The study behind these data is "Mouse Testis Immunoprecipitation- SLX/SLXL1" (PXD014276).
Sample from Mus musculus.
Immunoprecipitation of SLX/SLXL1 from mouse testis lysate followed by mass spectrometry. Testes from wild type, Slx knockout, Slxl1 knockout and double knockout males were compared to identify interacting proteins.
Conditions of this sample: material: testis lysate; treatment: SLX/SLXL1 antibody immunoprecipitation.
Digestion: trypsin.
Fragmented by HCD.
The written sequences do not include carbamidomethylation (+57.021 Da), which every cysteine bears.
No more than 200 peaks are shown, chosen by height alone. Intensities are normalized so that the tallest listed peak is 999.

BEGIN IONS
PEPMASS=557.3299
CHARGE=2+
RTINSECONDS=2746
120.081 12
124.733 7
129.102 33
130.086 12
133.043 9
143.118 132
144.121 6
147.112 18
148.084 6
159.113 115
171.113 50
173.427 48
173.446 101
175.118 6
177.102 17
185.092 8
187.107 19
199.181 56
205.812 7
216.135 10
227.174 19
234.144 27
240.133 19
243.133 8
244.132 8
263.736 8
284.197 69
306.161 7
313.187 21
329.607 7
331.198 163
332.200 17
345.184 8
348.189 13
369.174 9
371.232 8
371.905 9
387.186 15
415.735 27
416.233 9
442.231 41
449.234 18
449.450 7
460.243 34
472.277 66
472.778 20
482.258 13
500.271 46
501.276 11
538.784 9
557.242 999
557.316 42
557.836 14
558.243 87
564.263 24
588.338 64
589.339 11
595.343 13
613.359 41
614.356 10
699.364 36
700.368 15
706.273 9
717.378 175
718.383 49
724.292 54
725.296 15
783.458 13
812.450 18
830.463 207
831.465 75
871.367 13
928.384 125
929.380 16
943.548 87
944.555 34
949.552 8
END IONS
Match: GIIIEKEPSK
Match confidence: 99%
Formula: C50H88N12O16
Mass error: +1.0 ppm
Share of listed intensity explained: 47%
Bonds covered: 8 of 9
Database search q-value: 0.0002
Protein: Tudor domain-containing protein 6 (Tdrd6, P61407)
Residues: 1057-1066
Species: Mus musculus
Order not shown by the fragments: G1-I2
Peak identities:
| m/z | ion |
|---|---|
| 147.112 | y1+ |
| 234.144 | y2+ |
| 331.198 | y3+ |
| 460.243 | y4+ |
| 588.338 | y5+ |
| 717.378 | y6+ |
| 830.463 | y7+ |
| 415.735 | y7++ |
| 943.548 | y8+ |
| 472.277 | y8++ |
| 171.113 | b2+ |
| 284.197 | b3+ |
| 783.458 | b7+ |
| 129.102 | y1-H2O+ |
| 130.086 | y1-NH3+ |
| 216.135 | y2-H2O+ |
| 313.187 | y3-H2O+ |
| 442.231 | y4-H2O+ |
| 699.364 | y6-H2O+ |
| 812.450 | y7-H2O+ |
| 143.118 | a2+ |
| 185.092 | int PS |
| 199.181 | int II-CO |
| 227.174 | int II |
| 243.133 | int IE |
| 369.174 | int EKE-H2O |
| 371.232 | int IEK |
| 387.186 | int EKE |
| 500.271 | int IEKE |
| 144.121 | a2+ M+1 |
| 332.200 | y3+ M+1 |
| 416.233 | y7++ M+1 |
| 472.778 | y8++ M+1 |
| 501.276 | int IEKE M+1 |
| 589.339 | y5+ M+1 |
| 700.368 | y6-H2O+ M+1 |
| 718.383 | y6+ M+1 |
| 831.465 | y7+ M+1 |
| 944.555 | y8+ M+1 |